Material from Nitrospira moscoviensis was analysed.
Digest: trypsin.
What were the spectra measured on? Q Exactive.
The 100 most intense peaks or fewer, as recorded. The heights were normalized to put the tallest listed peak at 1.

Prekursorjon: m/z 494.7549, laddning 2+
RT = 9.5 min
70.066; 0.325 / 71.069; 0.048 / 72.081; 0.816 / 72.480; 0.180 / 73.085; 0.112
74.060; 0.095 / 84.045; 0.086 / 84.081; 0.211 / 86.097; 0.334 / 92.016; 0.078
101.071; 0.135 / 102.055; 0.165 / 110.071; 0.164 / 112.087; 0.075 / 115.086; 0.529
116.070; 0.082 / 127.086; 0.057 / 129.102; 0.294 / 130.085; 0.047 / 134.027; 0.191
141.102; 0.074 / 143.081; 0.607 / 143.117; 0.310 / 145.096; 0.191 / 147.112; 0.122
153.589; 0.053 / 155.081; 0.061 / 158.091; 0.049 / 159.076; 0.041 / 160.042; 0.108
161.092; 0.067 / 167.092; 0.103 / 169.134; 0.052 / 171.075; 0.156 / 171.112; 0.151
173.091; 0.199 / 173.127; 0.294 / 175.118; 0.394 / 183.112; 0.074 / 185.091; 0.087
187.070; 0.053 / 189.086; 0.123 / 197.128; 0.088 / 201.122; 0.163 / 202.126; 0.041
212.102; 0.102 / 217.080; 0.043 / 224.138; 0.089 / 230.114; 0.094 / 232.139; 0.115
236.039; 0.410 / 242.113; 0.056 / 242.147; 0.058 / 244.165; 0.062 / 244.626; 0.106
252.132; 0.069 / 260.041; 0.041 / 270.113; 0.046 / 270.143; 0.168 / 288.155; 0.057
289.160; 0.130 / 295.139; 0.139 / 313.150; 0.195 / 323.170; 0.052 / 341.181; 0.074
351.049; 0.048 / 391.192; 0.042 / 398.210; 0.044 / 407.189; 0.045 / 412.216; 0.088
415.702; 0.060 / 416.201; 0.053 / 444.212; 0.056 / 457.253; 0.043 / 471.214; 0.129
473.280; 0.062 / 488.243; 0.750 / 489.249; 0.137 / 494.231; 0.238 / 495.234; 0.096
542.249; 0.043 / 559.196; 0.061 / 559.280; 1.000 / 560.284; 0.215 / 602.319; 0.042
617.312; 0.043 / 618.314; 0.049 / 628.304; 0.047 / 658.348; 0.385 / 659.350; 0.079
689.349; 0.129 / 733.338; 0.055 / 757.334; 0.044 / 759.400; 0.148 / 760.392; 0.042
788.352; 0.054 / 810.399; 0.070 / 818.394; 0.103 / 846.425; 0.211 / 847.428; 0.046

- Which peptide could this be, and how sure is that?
  AASTVAPSER (prob. 99%)

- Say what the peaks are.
  70.066 is imm P, 71.069 is imm P M+1, 72.081 is imm V, 73.085 is imm V M+1, 74.060 is imm T, 84.045 is imm E-H2O, 102.055 is imm E, 112.087 is imm R-NH3, 115.086 is a2+, 143.081 is b2+, 143.117 is int VA-CO, 158.091 is y1-NH3+, 159.076 is int AS, 161.092 is int ST-CO, 171.075 is int ST-H2O, 171.112 is int VA, 173.127 is int TV-CO, 175.118 is y1+, 183.112 is int TV-H2O, 185.091 is int PS, 189.086 is int ST, 201.122 is int TV, 202.126 is int TV M+1, 212.102 is b3-H2O+, 217.080 is int SE, 230.114 is b3+, 270.143 is int STV-H2O, 288.155 is int STV, 313.150 is b4-H2O+, 391.192 is y3+, 412.216 is b5-H2O+, 471.214 is y4-NH3+, 488.243 is y4+, 489.249 is y4+ M+1, 542.249 is y5-NH3+, 559.280 is y5+, 560.284 is y5+ M+1, 658.348 is y6+, 659.350 is y6+ M+1, 759.400 is y7+, 846.425 is y8+, 847.428 is y8+ M+1

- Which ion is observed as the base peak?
  What appears at m/z 559.280 is y5+, namely the last 5 residues (APSER), charge 1+.

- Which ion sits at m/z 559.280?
  At m/z 559.280: y5+, corresponding to the last 5 residues (APSER), charge 1+.